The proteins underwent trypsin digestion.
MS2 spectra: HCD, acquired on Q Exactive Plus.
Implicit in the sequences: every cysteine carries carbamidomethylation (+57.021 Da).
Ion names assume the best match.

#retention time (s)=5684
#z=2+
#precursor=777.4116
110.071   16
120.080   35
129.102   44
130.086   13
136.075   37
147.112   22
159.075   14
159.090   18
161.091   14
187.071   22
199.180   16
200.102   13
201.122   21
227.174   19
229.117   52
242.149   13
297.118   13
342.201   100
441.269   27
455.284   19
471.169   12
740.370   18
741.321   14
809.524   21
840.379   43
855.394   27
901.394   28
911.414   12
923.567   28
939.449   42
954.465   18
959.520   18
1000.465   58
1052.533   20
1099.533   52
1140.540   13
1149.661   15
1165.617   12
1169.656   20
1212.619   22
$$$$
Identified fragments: internal-DA-CO at 159.075, y2 at 161.091, internal-DA at 187.071, internal-LL-CO at 199.180, a2 at 201.122, internal-LL at 227.174, b2 at 229.117, b3 at 342.201, internal-DLLV at 441.269, b4 at 455.284, internal-PEED at 471.169, b7 at 809.524, y8 at 901.394, b8 at 923.567, y9 at 1000.465, y10 at 1099.533, b10 at 1149.661, y11 at 1212.619
Interpretation: IDLLVVRNPEEDAA
ID confidence: 0.99
Elemental formula: C67H112N18O24
Calculated monoisotopic mass: 1552.8097 Da
Neutral mass: 1552.809 Da
Order not shown by the fragments: I1-D2, P9-E10, E11-D12